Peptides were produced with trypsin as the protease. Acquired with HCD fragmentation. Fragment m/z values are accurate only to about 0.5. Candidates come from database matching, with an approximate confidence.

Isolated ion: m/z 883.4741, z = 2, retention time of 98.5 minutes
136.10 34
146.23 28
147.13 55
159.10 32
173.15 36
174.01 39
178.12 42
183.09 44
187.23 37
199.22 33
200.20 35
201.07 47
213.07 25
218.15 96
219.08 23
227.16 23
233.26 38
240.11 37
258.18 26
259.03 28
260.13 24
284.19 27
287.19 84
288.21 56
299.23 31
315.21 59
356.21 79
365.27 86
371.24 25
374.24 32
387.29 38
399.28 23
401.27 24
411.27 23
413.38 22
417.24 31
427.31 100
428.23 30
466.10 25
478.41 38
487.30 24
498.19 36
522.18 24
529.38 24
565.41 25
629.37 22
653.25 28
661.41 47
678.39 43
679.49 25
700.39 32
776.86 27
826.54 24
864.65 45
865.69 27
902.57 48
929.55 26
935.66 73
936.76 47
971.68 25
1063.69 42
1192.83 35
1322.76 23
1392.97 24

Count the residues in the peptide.
16 residues.

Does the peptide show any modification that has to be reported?
Yes, the peptide has acetylation on the N-terminus.

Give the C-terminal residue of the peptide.
That is lysine (K).

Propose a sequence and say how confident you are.
[Acetyl]-MLSAEEKASVLSLFAK, 0.99

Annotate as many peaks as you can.
146.23 is a_1; 147.13 is y_1; 174.01 is b_1; 200.20 is y_2-H2O; 218.15 is y_2; 259.03 is a_2; 287.19 is b_2; 356.21 is b_3-H2O; 365.27 is y_3; 374.24 is b_3; 427.31 is b_4-H2O; 428.23 is b_4-H2O isotope; 478.41 is y_4; 565.41 is y_5; 678.39 is y_6; 679.49 is y_6 isotope; 864.65 is y_8; 865.69 is y_8 isotope; 902.57 is b_8; 935.66 is y_9; 936.76 is y_9 isotope; 971.68 is b_9-H2O; 1063.69 is y_10; 1192.83 is y_11; 1392.97 is y_13

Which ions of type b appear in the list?
b1, b2, b3 and b8.